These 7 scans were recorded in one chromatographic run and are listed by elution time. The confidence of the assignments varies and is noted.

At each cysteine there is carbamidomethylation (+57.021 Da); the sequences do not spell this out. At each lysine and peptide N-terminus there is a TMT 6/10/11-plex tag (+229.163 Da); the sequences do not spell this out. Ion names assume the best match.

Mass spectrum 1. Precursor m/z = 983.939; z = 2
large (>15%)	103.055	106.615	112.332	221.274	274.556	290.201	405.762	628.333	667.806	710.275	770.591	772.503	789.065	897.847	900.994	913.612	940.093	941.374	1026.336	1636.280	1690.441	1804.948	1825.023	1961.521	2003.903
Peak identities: no ion series assigned
Top hit: none found
Neutral mass: 1965.863 Da

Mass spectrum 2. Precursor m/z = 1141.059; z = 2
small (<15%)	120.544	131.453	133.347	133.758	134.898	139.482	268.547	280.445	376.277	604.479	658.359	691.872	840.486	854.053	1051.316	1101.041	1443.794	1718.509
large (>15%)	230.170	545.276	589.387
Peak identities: 376.277: y1, 589.387: y3, 545.276: b3, 658.359: b4, 230.170: intact tag
Top hit: AEDLPQM[+15.9949]DDAVM[+15.9949]DNVK (90%)
Modifications: oxidation on M7 and oxidation on M12; Intensity explained: 63%; Bonds covered: 4 of 15; Species: Mus musculus; Neutral mass: 2280.103 Da

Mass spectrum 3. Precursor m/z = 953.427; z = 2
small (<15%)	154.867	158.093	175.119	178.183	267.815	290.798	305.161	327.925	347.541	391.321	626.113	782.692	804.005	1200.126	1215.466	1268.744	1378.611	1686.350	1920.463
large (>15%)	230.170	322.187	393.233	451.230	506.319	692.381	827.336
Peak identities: 175.119: y1, 322.187: y2, 451.230: y3, 827.336: y6, 393.233: b1, 506.319: b2, 692.381: b4, 158.093: y1-NH3, 305.161: y2-NH3, 230.170: intact tag
Top hit: YLADGGSADTCDEFR (99%)
Modifications: only the fixed ones; Intensity explained: 67%; Bonds covered: 7 of 14; Species: Mus musculus; Neutral mass: 1904.839 Da

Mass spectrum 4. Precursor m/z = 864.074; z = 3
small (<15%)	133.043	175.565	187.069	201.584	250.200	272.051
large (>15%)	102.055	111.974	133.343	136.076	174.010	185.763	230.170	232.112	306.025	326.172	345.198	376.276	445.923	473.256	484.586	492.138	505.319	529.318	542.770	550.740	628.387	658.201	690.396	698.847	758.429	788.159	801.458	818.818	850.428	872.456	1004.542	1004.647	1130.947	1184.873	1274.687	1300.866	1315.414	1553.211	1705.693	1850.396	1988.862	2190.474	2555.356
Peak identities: 376.276: y1, 505.319: y2, 690.396: y4, 850.428: y5, 345.198: b1, 529.318: b3, 628.387: b4, 872.456: b6, 102.055: Imm-E, 133.043: Imm-C(cam), 136.076: Imm-Y, 230.170: intact tag
Top hit: DLAVEDTEEYSCVCGQEK (90%)
Modifications: only the fixed ones; Intensity explained: 49%; Bonds covered: 8 of 17; Species: Mus musculus; Neutral mass: 2589.200 Da

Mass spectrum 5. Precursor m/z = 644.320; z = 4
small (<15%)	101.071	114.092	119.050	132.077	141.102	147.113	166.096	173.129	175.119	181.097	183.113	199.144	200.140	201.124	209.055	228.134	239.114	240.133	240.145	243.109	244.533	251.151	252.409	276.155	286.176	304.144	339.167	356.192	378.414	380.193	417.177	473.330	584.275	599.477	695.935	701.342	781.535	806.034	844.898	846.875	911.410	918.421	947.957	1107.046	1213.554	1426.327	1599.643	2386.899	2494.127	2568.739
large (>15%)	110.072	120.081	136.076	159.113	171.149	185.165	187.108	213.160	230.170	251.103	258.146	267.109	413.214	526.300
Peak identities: no ion series assigned
Top hit: no peptide assigned
Neutral mass: 2573.251 Da

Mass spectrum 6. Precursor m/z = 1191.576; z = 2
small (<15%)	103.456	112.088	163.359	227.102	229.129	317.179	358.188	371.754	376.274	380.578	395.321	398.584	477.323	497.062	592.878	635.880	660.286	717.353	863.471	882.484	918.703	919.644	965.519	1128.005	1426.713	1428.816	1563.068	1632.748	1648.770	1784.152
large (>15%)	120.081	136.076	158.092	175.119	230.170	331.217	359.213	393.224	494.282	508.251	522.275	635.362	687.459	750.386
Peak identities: 175.119: y1, 393.224: y3, 508.251: y4, 359.213: b1, 522.275: b2, 635.362: b3, 750.386: b4, 863.471: b5, 158.092: y1-NH3, 229.129: y2-NH3, 331.217: a1, 494.282: a2, 112.088: Imm-R-NH3, 120.081: Imm-F, 136.076: Imm-Y, 230.170: intact tag
Top hit: EYLDLTASNNFYVDDFAR (90%)
Modifications: only the fixed ones; Intensity explained: 79%; Bonds covered: 8 of 17; Species: Mus musculus; Neutral mass: 2381.137 Da

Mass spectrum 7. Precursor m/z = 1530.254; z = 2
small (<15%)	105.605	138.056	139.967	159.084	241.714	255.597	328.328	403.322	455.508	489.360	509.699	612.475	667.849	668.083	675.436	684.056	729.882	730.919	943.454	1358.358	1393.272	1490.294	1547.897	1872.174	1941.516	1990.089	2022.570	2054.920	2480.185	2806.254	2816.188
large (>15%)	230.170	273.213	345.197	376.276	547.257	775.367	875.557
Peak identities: 376.276: y1, 489.360: y2, 675.436: y3, 875.557: y5, 345.197: b1, 547.257: b3, 775.367: b5, 230.170: intact tag
Top hit: DSDVELECEVM[+15.9949]GTTPFEVTWLK (90%)
Modifications: oxidation on M11; Intensity explained: 49%; Bonds covered: 7 of 21; Species: Mus musculus; Neutral mass: 3058.493 Da

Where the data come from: The analysed material came from Mus musculus. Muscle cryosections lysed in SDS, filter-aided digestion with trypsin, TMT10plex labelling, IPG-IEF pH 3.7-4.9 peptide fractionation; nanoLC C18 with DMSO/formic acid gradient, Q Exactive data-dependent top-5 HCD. Sample details: strain: C57BL/6 background; material: tibialis anterior muscle; health: mixed: healthy and Duchenne muscular dystrophy models; multiplexed genotypes: wild type, mdx, mdx52 (3 mice each); fraction: IEF fraction 04. The protein sample was treated with trypsin for digestion. How were the spectra acquired? On Q Exactive, using HCD.